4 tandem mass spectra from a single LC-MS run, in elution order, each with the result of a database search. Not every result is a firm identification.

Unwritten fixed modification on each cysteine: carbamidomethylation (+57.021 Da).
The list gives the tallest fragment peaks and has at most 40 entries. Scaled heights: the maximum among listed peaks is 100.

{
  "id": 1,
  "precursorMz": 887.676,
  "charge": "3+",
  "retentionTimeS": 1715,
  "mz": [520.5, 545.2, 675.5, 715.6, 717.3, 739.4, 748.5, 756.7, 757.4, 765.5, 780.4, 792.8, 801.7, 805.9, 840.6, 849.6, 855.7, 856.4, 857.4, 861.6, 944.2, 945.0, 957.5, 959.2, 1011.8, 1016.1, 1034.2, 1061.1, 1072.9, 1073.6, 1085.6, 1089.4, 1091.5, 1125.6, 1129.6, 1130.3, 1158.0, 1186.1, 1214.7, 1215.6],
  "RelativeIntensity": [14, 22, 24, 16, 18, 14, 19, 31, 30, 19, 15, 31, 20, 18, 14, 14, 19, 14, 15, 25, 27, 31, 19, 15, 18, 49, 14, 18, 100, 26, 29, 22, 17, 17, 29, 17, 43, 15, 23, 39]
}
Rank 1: ACDGINDCGDQSDELCCKACQGK, highly likely
Calculated monoisotopic mass: 2660.0030 Da; Bond coverage: 7 of 22; Protein: Complement factor I (CFI, P05156); Residues: 240-262
Fragment matches: 792.8 -> y13++; 1016.1 -> y17++; 1072.9 -> y18++ +N; 1129.6 -> y19++ +I; 1158.0 -> y20++ +G; 1215.6 -> y21++ +D; 1085.6 -> b19++; 545.2 -> y5-H2O

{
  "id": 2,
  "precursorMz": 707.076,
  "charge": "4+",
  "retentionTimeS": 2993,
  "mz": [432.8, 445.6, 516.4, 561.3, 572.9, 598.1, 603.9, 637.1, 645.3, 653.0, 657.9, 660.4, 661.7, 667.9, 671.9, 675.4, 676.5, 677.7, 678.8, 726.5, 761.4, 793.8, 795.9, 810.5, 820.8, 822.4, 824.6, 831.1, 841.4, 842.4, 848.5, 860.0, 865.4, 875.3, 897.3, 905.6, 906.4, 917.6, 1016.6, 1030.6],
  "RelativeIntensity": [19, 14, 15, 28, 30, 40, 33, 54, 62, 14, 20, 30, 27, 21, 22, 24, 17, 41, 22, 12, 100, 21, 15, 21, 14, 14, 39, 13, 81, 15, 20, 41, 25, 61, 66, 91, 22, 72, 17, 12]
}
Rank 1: TTGGKDEEVVQCLSDGWSSQPTCRK, highly likely
Calculated monoisotopic mass: 2824.2756 Da; Bond coverage: 6 of 24; Protein: Coagulation factor XIII B chain (F13B, P05160); Residues: 124-148
Fragment matches: 761.4 -> y13++; 841.4 -> y14++ +C; 905.6 -> y15++ +Q; 637.1 -> y16+++ +V; 875.3 -> y23+++; 917.6 -> b9; 1016.6 -> b10 +V; 572.9 -> b11++ +Q; 653.0 -> b12++ +C; 810.5 -> b15++ +LSD; 603.9 -> y10++ or y15+++

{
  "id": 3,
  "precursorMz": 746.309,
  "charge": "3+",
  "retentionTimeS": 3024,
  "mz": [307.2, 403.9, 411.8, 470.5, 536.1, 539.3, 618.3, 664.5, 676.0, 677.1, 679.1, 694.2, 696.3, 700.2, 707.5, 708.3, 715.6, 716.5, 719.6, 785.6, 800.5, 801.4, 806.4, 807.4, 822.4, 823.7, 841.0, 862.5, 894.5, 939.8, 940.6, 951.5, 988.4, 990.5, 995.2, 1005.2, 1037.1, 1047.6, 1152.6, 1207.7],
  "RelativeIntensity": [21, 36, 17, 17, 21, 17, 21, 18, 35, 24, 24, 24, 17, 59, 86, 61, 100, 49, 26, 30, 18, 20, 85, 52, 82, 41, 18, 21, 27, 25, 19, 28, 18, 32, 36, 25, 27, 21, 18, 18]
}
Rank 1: unassigned

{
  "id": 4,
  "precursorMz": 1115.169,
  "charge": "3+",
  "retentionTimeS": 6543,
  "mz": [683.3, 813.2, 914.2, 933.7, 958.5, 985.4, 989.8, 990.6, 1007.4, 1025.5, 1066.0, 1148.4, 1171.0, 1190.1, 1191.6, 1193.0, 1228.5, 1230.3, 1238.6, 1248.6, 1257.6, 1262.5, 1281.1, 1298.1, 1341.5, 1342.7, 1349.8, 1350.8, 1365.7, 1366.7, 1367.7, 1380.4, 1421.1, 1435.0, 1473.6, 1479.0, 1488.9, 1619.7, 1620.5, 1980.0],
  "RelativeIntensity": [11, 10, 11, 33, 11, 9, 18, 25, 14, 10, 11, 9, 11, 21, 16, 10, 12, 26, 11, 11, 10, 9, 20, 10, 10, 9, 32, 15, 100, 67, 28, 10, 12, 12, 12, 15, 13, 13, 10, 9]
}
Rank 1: KDDIMLDEGMLQSLM[+15.9949]ELPDQYNYGM[+15.9949]YAK, less likely; or KDDIM[+15.9949]LDEGMLQSLMELPDQYNYGM[+15.9949]YAK, less likely; or KDDIMLDEGM[+15.9949]LQSLMELPDQYNYGM[+15.9949]YAK, less likely
Fragment matches, taking the likeliest candidate: 1025.5 -> y8; 1365.7 -> y11 +PDQ; 683.3 -> y11++; 1148.4 -> b10; 933.7 -> b16++; 989.8 -> b17++ +L; 1380.4 -> b23++; 1007.4 -> y8-H2O; 813.2 -> b7-H2O; 1366.7 -> y11 isotope

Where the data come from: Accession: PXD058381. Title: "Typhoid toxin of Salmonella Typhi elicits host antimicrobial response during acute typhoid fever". This sample is of Homo sapiens origin. Plasma proteomics of human participants challenged with wild-type toxigenic or toxin-negative Salmonella Typhi, compared with uninfected baseline samples. The study asks which host proteins are released in response to typhoid toxin during bacteraemia. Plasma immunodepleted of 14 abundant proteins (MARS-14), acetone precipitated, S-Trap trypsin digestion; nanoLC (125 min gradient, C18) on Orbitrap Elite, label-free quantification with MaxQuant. Experimental condition: material: blood plasma, immunodepleted of 14 abundant proteins. Cleaved with trypsin. MS instrument: LTQ Orbitrap Elite | fragmentation: CID. Fragment m/z values are accurate only to about 0.5.